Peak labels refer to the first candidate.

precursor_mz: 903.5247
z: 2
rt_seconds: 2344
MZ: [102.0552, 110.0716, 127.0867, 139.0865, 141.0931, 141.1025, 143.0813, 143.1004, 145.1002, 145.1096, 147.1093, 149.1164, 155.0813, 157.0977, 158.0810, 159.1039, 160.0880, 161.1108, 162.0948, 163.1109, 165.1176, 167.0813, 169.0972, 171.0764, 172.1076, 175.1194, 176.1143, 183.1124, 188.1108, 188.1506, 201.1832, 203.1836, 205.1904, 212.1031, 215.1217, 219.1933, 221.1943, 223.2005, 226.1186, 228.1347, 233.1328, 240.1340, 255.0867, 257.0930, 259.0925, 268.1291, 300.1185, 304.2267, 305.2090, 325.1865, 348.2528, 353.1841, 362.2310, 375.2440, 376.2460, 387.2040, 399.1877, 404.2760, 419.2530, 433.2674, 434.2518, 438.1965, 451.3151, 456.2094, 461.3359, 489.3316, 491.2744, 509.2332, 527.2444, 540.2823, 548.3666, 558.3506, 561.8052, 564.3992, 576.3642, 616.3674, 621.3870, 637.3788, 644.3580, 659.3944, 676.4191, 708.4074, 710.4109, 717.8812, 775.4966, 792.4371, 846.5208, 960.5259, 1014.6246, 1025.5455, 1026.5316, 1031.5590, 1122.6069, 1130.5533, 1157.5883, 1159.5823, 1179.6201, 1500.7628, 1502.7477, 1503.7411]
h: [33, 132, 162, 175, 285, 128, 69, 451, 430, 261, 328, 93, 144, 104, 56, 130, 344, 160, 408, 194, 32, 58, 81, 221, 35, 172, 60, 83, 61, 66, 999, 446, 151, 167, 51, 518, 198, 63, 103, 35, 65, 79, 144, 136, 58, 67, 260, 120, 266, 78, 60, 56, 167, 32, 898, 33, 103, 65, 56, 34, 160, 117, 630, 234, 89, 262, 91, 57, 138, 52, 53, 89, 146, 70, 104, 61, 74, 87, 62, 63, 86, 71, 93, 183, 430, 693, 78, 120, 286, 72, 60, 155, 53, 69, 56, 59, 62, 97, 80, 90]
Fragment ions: 451.32: y1 +K(+304.21), 564.40: y2 +L, 775.50: y4 +PN, 846.52: y5 +A, 1014.62: y7 +PA, 376.25: b1 +(+304.21)-A, 489.33: b2 +L, 576.36: b3 +S, 792.44: b5 +TD, 960.53: b7 +PA, 1031.56: b8 +A, 558.35: b3-H2O, 659.39: b4-H2O, 348.25: a1, 461.34: a2, 548.37: a3, 240.13: internal-PAA, 325.19: internal-PNL, 305.21: intact tag
First choice: (+304.21)-ALSTDPAAPNLK(+304.21) (99%)
Mods: an iTRAQ 8-plex tag on the N-terminus and an iTRAQ 8-plex tag on K12
Precursor error: -8.8 ppm
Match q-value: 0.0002
Precursor neutral mass: 1805.035 Da

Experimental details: The sample was prepared from Homo sapiens. Peptides were generated by digestion with trypsin. Instrument used: Q Exactive.